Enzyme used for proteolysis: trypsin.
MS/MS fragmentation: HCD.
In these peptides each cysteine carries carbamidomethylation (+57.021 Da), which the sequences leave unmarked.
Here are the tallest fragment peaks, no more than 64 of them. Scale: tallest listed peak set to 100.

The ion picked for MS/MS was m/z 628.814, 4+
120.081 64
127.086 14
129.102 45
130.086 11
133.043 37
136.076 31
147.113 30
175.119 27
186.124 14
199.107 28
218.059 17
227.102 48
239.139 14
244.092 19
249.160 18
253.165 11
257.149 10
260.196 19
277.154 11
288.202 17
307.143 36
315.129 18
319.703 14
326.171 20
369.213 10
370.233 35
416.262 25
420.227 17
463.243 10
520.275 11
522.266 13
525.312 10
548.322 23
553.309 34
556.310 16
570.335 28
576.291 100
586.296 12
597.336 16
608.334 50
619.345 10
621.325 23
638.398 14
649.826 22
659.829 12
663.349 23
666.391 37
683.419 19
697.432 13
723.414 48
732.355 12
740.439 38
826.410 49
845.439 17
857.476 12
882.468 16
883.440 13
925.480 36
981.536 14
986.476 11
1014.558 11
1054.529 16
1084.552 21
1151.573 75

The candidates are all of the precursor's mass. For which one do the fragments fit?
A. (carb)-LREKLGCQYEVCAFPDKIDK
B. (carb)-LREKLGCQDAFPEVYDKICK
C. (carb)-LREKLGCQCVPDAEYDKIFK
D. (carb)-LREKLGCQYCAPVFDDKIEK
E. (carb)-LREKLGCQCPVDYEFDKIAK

(carb)-LREKLGCQDAFPEVYDKICK (B). b and y ion matches: 5 for A, 15 for B, 4 for C, 5 for D and 4 for E.

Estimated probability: 0.98
Interpreted peaks: 120.081 (imm. F) | 129.102 (a1) | 130.086 (y1-NH3) | 133.043 (imm. C(cam)) | 136.076 (imm. Y) | 147.113 (y1) | 199.107 (PE-CO internal) | 218.059 (GC internal) | 227.102 (PE internal) | 244.092 (QD internal) | 277.154 (b4-NH3++) | 307.143 (y2) | 315.129 (QDA internal) | 326.171 (PEV internal) | 420.227 (y3) | 463.243 (y7++) | 520.275 (YDKI internal) | 548.322 (y4) | 553.309 (b4-NH3) | 570.335 (b4) | 576.291 (y9++) | 649.826 (y10++) | 663.349 (y5) | 666.391 (b5-NH3) | 683.419 (b5) | 723.414 (b6-NH3) | 732.355 (PEVYDK internal) | 740.439 (b6) | 826.410 (y6) | 882.468 (b7-H2O) | 883.440 (b7-NH3) | 925.480 (y7) | 1054.529 (y8) | 1151.573 (y9)